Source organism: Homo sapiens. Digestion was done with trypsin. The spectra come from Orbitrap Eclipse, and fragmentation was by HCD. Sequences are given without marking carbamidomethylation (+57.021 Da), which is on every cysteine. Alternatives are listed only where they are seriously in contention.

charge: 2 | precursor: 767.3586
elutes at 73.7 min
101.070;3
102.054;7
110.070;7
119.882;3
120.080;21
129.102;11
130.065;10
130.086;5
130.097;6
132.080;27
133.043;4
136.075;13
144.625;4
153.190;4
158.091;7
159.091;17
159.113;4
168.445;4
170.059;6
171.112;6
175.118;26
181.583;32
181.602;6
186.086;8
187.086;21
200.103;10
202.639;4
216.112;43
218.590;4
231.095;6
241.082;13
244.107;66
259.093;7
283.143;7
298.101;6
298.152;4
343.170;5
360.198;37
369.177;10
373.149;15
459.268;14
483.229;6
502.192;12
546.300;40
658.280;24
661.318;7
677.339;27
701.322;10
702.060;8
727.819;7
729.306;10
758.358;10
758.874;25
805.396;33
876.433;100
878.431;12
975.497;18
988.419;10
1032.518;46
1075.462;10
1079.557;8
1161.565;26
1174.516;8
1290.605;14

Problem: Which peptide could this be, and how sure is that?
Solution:
- GWEEGVAQMSVGQR	0.99

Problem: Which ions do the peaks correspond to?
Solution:
ion	m/z
y8	876.433
b2	244.107
y10	1032.518
a2	216.112
y5	546.300
y3	360.198
y7	805.396
y6	677.339
y1	175.118
y11	1161.565
b6	658.280
y9	975.497
W immonium	159.091
b3	373.149
y4	459.268
y12	1290.605
internal-EE-H2O	241.082
b4	502.192
internal-AQ	200.103
b9	988.419
parent-H2O++	758.358
b11	1174.516
internal-GQ	186.086
y1-NH3	158.091
internal-EE	259.093
E immonium	102.054
internal-EE-CO	231.095
internal-VA	171.112
y3-NH3	343.170
Q immonium	101.070

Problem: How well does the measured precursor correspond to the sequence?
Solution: By calculation the m/z is 767.3594, which means an error of -1.0 ppm.

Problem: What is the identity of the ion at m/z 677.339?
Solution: m/z 677.339 is identified as y6, representing the last 6 residues (MSVGQR), charge 1+.